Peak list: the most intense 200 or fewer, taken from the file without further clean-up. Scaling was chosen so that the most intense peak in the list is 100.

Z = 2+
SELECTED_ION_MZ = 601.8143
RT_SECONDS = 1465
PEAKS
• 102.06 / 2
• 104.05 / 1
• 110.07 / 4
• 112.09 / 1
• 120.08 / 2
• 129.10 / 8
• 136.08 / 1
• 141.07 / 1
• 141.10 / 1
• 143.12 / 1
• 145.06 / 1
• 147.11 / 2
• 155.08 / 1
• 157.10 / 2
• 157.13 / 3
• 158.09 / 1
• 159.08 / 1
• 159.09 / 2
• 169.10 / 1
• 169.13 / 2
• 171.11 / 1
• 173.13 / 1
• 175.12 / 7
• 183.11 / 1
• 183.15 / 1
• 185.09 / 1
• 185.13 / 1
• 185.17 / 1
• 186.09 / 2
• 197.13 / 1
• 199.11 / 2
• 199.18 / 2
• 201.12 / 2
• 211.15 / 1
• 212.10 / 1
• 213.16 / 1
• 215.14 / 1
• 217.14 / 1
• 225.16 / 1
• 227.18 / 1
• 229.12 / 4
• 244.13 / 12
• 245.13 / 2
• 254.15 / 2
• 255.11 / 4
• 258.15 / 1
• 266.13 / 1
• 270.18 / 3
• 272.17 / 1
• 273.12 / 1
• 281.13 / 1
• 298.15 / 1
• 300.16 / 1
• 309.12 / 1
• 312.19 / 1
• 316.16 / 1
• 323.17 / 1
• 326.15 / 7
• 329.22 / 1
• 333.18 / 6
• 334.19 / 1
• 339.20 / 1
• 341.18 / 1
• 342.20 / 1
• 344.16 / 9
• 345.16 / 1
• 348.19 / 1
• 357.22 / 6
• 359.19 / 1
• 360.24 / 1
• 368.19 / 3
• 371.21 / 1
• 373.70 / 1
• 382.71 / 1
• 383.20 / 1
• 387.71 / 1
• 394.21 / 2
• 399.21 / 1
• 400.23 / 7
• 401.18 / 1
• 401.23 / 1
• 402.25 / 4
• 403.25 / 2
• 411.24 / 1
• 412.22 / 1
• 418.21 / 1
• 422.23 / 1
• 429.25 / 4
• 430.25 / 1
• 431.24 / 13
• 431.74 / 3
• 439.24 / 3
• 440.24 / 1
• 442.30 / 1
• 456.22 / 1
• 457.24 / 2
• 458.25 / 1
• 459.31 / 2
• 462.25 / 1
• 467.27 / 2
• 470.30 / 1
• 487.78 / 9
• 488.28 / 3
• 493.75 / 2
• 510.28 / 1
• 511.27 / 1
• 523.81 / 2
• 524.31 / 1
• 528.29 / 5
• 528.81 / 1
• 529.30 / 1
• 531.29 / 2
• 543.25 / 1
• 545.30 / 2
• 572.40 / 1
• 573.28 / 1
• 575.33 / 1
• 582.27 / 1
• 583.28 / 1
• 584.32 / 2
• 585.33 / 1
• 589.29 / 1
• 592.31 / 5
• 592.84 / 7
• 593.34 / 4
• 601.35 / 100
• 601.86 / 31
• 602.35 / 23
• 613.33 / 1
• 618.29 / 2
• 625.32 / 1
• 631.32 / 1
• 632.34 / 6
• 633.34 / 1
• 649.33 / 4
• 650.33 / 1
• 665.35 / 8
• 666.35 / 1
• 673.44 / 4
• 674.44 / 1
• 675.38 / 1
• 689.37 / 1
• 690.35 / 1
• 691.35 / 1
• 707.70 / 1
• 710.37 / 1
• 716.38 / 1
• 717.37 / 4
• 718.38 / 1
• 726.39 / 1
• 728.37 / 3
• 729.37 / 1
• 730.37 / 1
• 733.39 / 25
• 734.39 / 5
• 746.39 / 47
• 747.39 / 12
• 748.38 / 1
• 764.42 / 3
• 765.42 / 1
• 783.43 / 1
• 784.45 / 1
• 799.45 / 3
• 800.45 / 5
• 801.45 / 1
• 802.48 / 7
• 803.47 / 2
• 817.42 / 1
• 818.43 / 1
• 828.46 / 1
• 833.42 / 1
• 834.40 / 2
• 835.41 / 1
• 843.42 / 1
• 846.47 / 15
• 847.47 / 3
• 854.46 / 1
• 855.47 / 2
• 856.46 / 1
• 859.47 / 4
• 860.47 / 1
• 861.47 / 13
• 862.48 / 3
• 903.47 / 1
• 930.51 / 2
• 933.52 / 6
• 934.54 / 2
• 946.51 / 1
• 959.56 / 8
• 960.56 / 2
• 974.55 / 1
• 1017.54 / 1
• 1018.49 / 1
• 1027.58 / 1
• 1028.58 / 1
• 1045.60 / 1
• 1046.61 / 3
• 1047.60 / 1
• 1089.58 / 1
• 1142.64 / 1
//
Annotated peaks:
m/z 147.11: y(1) +K
m/z 348.19: y(4) +GSG
m/z 592.31: y(6) +PF
m/z 649.33: y(7) +G
m/z 746.39: y(8) +P
m/z 373.70: y(8)^2
m/z 859.47: y(9) +I
m/z 930.51: y(10) +A
m/z 1017.54: y(11) +S
m/z 186.09: b(3) +GGA
m/z 273.12: b(4) +S
m/z 344.16: b(5) +A
m/z 457.24: b(6) +I
m/z 129.10: y(1)-H2O
m/z 631.32: y(7)-H2O
m/z 316.16: y(7)-H2O^2
m/z 728.37: y(8)-H2O
m/z 729.37: y(8)-NH3
m/z 255.11: b(4)-H2O
m/z 326.15: b(5)-H2O
m/z 439.24: b(6)-H2O
m/z 158.09: a(3)
m/z 429.25: a(6)
m/z 339.20: int(AIPG)
m/z 456.22: int(PGPFG)
m/z 120.08: imm(F)
m/z 345.16: b(5) M+1
m/z 458.25: b(6) M+1
m/z 730.37: y(8)-NH3 M+1
m/z 747.39: y(8) M+1
m/z 860.47: y(9) M+1
ID: GGASAIPGPFGSGK
Conf.: 99%
Other candidates: none in contention
Calculated monoisotopic mass: 1201.6091 Da
Intensity explained: 20%
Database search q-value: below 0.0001
Organism: Methanococcus maripaludis
Observed mass: 1201.614 Da
Residues whose order the peaks leave open: G1-A3, P9-F10, G11-G13

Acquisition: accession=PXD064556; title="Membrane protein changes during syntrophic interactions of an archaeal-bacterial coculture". Organisms in this study: Nitratidesulfovibrio vulgaris str. Hildenborough and Methanococcus maripaludis S2. Sample conditions: material: whole cells; medium: CCMA medium, anaerobic, 37 °C; time: stationary phase. Enzymatic digestion was performed using trypsin. Spectra from Orbitrap Exploris 480, fragmentation method HCD.